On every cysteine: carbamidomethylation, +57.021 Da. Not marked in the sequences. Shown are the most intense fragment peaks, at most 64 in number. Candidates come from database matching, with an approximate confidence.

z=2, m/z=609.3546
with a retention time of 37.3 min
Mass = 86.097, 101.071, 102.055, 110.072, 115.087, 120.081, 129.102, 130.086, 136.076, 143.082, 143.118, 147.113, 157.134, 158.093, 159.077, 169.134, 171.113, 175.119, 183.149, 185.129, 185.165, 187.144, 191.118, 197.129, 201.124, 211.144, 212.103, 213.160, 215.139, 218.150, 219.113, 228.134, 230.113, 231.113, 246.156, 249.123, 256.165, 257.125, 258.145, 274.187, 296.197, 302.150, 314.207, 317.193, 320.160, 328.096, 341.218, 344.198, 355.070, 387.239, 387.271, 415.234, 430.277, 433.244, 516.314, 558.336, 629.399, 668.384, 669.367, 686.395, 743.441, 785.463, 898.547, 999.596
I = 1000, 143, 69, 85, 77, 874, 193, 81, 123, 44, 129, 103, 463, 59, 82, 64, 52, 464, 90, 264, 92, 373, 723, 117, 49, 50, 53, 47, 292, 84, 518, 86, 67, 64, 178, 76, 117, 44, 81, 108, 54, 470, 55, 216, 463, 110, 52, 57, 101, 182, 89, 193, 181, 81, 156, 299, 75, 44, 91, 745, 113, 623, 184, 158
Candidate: AFTLVQQLAAR (0.99)
PTMs: none
Molecular formula: C55H92N16O15
Calculated mass: 1216.6928 Da
Mass error: +1.5 ppm
Intensity explained: 80%
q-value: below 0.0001
Measured neutral mass: 1216.695 Da
Explained peaks: 86.097 [Imm-L/I]; 101.071 [Imm-Q]; 115.087 [internal AA-CO]; 120.081 [Imm-F]; 143.082 [internal AA]; 157.134 [internal LA-CO]; 158.093 [y1-NH3+]; 175.119 [y1+]; 185.129 [internal LA]; 185.165 [internal LV-CO]; 187.144 [internal TL-CO]; 191.118 [a2+]; 197.129 [internal TL-H2O]; 213.160 [internal LV]; 215.139 [internal TL]; 219.113 [b2+]; 228.134 [internal VQ]; 231.113 [internal FT-H2O]; 246.156 [y2+]; 249.123 [internal FT]; 256.165 [internal LAA]; 257.125 [internal QQ]; 296.197 [internal TLV-H2O]; 302.150 [b3-H2O+]; 314.207 [internal TLV]; 317.193 [y3+]; 320.160 [b3+]; 341.218 [internal LVQ]; 415.234 [b4-H2O+]; 430.277 [y4+]; 433.244 [b4+]; 558.336 [y5+]; 669.367 [y6-NH3+]; 686.395 [y6+]; 785.463 [y7+]; 898.547 [y8+]; 999.596 [y9+]

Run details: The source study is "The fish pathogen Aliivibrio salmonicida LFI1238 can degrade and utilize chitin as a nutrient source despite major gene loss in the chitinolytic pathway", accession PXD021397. Sample organism: Aliivibrio salmonicida LFI1238. Experimental condition: strain: LFI1238; medium: minimal medium with 1% beta-chitin as sole carbon source; time: mid-exponential phase. Proteolysis was carried out with trypsin. Acquired on Q Exactive with HCD.